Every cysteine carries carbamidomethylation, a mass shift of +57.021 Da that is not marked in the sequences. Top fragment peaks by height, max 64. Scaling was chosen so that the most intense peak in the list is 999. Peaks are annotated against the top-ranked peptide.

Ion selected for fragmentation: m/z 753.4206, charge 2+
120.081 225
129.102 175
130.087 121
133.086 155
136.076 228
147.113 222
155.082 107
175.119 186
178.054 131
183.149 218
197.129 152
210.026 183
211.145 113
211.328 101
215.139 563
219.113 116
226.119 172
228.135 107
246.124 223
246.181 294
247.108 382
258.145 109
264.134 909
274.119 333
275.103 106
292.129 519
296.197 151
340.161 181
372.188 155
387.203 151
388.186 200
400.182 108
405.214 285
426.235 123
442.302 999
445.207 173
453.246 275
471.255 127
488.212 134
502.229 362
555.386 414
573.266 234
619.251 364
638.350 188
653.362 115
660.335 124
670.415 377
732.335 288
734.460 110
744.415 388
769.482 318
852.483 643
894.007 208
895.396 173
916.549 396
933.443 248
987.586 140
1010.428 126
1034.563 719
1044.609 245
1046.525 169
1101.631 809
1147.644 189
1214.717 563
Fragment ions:
immonium F 120.08
y1-H2O 129.10
y1-NH3 130.09
immonium Y 136.08
y1 147.11
int LP-CO 183.15
int PV 197.13
int LP 211.15
int AF 219.11
int LGG 228.14
y2 246.18
a2 264.13
b2-H2O 274.12
b2-NH3 275.10
b2 292.13
int PVV 296.20
b3-H2O 387.20
b3-NH3 388.19
b3 405.21
y4 442.30
b4-NH3 445.21
b5-NH3 502.23
y5 555.39
b6-NH3 573.27
y6 670.42
precursor-H2O²⁺ 744.42
y7 769.48
y8 916.55
b9-H2O 933.44
y9 987.59
y10 1044.61
b10-H2O 1046.53
y11 1101.63
y12 1214.72
Matches:
1. QYLGGAFVDLPVVK (0.99)
Calculated monoisotopic mass: 1504.8290 Da
Error: -1.5 ppm
Share of listed intensity explained: 61%
Protein: Slr1681 protein (slr1681, P74276)
Protein positions: 240-253
Taxon: Synechocystis sp.
Precursor neutral mass: 1504.827 Da

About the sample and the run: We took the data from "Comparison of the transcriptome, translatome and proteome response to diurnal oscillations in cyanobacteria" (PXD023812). The sample comes from Synechocystis sp. PCC 6803 substr. GT-I. Sample details: strain: PCC 6803 substrain GT-I; material: cells; medium: BG-11; setting: turbidostat photobioreactor, artificial day-night light regime, 7% CO2. Proteolysis was carried out with trypsin. Data were collected with HCD fragmentation on Q Exactive HF.